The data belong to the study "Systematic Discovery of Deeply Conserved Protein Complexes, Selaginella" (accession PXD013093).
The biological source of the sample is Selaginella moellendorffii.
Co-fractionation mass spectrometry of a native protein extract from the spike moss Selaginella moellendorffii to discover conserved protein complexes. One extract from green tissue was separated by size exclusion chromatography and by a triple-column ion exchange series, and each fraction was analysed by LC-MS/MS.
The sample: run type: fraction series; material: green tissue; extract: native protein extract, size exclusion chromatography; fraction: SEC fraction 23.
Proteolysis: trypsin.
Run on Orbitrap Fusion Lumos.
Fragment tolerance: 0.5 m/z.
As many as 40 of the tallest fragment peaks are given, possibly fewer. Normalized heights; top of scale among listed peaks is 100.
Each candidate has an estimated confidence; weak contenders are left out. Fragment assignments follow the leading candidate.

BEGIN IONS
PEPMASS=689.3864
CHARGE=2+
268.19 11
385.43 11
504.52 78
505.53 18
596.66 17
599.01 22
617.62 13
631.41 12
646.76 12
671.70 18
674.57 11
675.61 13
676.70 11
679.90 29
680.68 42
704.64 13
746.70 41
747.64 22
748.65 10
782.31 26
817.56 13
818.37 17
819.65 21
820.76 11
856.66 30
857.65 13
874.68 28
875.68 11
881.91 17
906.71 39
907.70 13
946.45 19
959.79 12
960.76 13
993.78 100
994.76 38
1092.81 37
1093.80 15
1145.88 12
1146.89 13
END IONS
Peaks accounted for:
mz,ion
504.52,y4
617.62,y5 +L
704.64,y6 +S
819.65,y7 +D
906.71,y8 +S
993.78,y9 +S
1092.81,y10 +V
596.66,y11++ +V
385.43,b4
674.57,b7 +SSD
874.68,b9 +SL
856.66,b9-H2O
680.68,precursor-H2O++
505.53,y4 iso1
820.76,y7 iso1
857.65,b9-H2O iso1
875.68,b9 iso1
907.70,y8 iso1
994.76,y9 iso1
1093.80,y10 iso1
What it could be: {"VSVVSSDSLPIFK": "99%"}
PTMs: none | Monoisotopic mass: 1376.7551 Da | Error: +2.3 ppm | Backbone bonds with an ion: 8 of 12 | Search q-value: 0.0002 | Measured neutral mass: 1376.758 Da | Order not shown by the fragments: V1-S2, P10-K13